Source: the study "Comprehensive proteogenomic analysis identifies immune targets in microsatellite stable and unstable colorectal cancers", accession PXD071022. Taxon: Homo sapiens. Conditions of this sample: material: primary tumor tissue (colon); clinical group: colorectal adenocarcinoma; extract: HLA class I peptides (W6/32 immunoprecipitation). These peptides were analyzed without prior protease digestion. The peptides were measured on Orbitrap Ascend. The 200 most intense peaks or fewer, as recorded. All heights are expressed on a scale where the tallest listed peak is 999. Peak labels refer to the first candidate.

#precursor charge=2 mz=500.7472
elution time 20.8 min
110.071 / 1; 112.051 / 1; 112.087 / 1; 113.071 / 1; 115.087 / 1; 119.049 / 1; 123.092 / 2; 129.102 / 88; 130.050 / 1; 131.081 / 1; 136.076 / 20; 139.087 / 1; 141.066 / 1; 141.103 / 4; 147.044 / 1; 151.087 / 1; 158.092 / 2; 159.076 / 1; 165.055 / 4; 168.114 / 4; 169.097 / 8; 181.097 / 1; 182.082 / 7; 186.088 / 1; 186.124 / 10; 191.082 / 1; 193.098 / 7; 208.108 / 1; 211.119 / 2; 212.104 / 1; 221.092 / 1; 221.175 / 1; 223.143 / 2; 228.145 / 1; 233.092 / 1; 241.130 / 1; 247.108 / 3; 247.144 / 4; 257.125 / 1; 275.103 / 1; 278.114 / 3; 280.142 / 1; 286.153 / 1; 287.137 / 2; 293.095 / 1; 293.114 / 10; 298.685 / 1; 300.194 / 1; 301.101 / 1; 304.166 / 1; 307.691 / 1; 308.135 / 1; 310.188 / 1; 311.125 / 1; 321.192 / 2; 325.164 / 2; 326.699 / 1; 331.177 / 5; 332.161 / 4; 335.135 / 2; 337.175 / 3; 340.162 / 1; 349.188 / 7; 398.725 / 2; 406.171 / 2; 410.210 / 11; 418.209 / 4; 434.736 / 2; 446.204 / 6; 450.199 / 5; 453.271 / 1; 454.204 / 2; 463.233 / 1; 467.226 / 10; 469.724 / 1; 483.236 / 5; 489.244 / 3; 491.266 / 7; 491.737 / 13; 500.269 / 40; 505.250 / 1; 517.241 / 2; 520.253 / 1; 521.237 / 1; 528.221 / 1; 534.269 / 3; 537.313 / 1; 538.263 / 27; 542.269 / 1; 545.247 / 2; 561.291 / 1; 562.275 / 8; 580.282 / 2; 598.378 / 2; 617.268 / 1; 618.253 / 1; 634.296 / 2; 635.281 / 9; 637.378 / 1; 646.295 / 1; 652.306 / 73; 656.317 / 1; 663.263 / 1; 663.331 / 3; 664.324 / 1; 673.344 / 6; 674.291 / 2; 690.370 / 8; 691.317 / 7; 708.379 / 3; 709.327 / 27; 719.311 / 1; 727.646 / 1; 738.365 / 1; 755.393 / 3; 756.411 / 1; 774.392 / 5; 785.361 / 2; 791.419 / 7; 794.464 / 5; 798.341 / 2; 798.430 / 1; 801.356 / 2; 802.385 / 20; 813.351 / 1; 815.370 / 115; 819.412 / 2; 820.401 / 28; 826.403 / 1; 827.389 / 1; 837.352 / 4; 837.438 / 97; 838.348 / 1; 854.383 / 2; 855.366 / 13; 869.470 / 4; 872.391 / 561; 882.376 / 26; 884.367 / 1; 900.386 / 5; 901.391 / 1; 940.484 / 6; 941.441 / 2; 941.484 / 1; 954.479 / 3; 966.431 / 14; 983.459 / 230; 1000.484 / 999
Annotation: [(1000.484, "parent+"), (872.391, "y7+"), (815.370, "y6+"), (652.306, "y5+"), (538.263, "y4+"), (802.385, "b7-NH3+"), (136.076, "immonium Y"), (491.737, "parent-H2O++"), (855.366, "y7-NH3+"), (410.210, "b7++"), (186.124, "b2+"), (467.226, "y3+"), (293.114, "y2-H2O+"), (635.281, "y5-NH3+"), (169.097, "b2-NH3+"), (690.370, "b6+"), (791.419, "a7+"), (182.082, "y1+"), (349.188, "b3+"), (446.204, "b4-NH3+"), (673.344, "b6-NH3+"), (450.199, "y3-NH3+"), (331.177, "b3-H2O+"), (332.161, "b3-NH3+"), (168.114, "b2-H2O+"), (337.175, "b6-NH3++"), (534.269, "b5+"), (335.135, "internal GYN"), (854.383, "y7-H2O+"), (517.241, "b5-NH3+"), (798.341, "y6-NH3+"), (819.412, "b7+"), (634.296, "y5-H2O+"), (406.171, "internal GYNA"), (321.192, "a3+"), (463.233, "b4+"), (520.253, "y4-H2O+"), (505.250, "internal YNAR"), (311.125, "y2+"), (521.237, "y4-NH3+"), (112.087, "immonium R-NH3")]
Top hit: KGYNAREY 99%
Calculated monoisotopic mass: 999.4774 Da; Bonds covered: 7 of 7; Source protein: Glycogen phosphorylase, brain form (PYGB, P11216); Residues: 725-732; Order taken from the database: none